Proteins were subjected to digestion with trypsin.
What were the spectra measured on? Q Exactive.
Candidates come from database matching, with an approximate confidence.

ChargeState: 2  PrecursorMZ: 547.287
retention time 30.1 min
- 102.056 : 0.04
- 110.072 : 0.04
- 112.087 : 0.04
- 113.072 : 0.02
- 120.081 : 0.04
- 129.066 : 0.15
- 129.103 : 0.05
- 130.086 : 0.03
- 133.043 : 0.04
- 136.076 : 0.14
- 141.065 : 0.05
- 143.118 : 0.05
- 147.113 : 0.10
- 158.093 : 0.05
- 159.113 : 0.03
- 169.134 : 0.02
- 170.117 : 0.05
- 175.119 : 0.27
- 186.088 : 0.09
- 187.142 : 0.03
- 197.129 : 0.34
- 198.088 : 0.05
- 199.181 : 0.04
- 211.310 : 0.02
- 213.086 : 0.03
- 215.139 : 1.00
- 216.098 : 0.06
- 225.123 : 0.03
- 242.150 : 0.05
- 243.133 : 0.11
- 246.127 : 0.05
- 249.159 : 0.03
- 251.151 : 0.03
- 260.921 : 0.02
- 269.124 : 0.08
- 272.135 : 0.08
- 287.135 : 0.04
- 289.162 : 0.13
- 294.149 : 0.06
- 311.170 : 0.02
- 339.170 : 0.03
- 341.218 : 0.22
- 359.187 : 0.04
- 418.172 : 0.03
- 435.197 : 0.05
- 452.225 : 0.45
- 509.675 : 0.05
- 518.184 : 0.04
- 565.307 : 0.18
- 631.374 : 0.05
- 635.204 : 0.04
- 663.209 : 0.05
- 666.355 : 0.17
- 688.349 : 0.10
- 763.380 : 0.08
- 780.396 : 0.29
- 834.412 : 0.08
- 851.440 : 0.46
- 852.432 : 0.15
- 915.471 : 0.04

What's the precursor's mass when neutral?
Take the m/z, subtract 1.00728, multiply what remains by 2, and you get 1092.559 Da.

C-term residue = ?
Arginine (R).

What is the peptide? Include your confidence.
EIANTIYNR
Estimated probability: 99%

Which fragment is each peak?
[(175.12, "y1 +R"), (289.16, "y2 +N"), (452.23, "y3 +Y"), (565.31, "y4 +I"), (666.36, "y5 +T"), (780.40, "y6 +N"), (851.44, "y7 +A"), (243.13, "b2 +EI"), (158.09, "y1-NH3"), (272.14, "y2-NH3"), (435.20, "y3-NH3"), (763.38, "y6-NH3"), (834.41, "y7-NH3"), (225.12, "b2-H2O"), (102.06, "a1"), (215.14, "a2"), (186.09, "int. AN"), (198.09, "int. NT-H2O"), (216.10, "int. NT"), (269.12, "int. ANT-H2O"), (287.14, "int. ANT"), (112.09, "immonium R-NH3"), (136.08, "immonium Y")]